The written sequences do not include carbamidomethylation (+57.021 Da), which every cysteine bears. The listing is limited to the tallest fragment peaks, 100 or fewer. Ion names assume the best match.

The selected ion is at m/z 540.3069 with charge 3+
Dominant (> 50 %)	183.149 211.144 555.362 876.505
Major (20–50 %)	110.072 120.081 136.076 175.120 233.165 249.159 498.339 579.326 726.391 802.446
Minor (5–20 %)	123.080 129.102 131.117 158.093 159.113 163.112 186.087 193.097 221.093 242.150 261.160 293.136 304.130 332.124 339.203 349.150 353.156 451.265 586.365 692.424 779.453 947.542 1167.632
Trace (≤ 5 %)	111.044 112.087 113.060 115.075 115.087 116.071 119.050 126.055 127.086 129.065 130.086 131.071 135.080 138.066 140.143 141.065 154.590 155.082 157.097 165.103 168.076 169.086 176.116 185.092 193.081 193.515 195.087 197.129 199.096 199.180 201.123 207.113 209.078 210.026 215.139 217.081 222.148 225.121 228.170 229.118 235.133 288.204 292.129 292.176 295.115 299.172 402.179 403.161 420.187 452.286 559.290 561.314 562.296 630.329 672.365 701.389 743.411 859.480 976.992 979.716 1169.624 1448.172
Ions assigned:
mz,ion
110.072,imm H
112.087,imm R-NH3
127.086,internal GP-CO
136.076,imm Y
155.082,internal GP
157.097,internal PS-CO
158.093,y1-NH3
175.120,y1
183.149,a2
185.092,internal PS
186.087,internal QG
193.097,internal GY-CO
195.087,internal HG
211.144,b2
221.093,internal GY
242.150,internal IQ
288.204,y2
292.129,internal GYA
299.172,internal IQG
339.203,internal PIQ
349.150,internal QGY
420.187,internal QGYA
452.286,b4
498.339,y4
555.362,y5
559.290,internal PIQGY
630.329,internal PIQGYA
672.365,b6
692.424,y6
726.391,b7-NH3
743.411,b7
779.453,y7
859.480,y8-NH3
876.505,y8
947.542,y9
1167.632,y11
Possible identities:
1. LPIQGYAPSHGPLIR [99%]
Mods: none
Chemical formula: C75H119N21O19
Precursor error: -0.1 ppm
Matched intensity: 64%
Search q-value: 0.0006
Stretches of unproven order: L1-P2, I3-Q4, G5-Y6, P12-L13

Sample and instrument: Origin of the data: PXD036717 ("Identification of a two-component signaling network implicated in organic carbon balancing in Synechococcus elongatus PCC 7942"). Derived from Synechococcus elongatus PCC 7942 = FACHB-805. Sample details: strain: PCC 7942; material: cells; genotype: sucrose export strain (CscB-SPS); extract: streptavidin-enriched biotinylated proteins; comparison: RpaA-APEX2 bait versus parent strain without fusion. The sample was digested using trypsin. Instrument: Q Exactive. Processing: isotope clusters collapsed and converted to charge 1; other peaks left as measured.